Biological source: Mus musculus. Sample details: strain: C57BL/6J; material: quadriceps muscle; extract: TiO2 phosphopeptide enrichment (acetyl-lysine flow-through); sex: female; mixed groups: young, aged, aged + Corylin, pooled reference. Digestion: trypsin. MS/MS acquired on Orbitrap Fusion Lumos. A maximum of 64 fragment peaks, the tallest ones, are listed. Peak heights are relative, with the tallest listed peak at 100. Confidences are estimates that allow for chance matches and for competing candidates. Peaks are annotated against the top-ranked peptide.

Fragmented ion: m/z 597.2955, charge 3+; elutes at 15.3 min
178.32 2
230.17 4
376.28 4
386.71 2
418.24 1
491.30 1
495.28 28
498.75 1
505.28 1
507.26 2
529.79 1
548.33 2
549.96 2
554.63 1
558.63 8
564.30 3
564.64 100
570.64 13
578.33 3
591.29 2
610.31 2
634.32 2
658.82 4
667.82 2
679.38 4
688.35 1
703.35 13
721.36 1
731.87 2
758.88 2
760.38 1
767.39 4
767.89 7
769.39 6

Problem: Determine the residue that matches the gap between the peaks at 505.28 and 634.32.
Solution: Delta = 129.04; match: glutamate (E) (residue mass 129.04).

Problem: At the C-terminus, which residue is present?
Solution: Lysine [K].

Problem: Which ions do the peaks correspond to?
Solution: 564.64: p-H3PO4+++; 495.28: y7++; 703.35: b5-H3PO4; 679.38: y4; 376.28: y1; 230.17: intact tag; 658.82: b11-H3PO4++; 578.33: y3; 634.32: b4; 591.29: p-H2O+++; 507.26: b8-H3PO4++; 529.79: y8-H3PO4++; 491.30: y2; 418.24: y5++; 505.28: b3; 688.35: y11-H3PO4++

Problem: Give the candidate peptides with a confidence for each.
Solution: [+229.1629]-SSTES[+79.9663]PGRTSDK[+229.1629]
Probability: 99%
Could also be: none close

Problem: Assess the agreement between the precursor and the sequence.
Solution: The computed m/z is 597.2960; the error is therefore -0.8 ppm.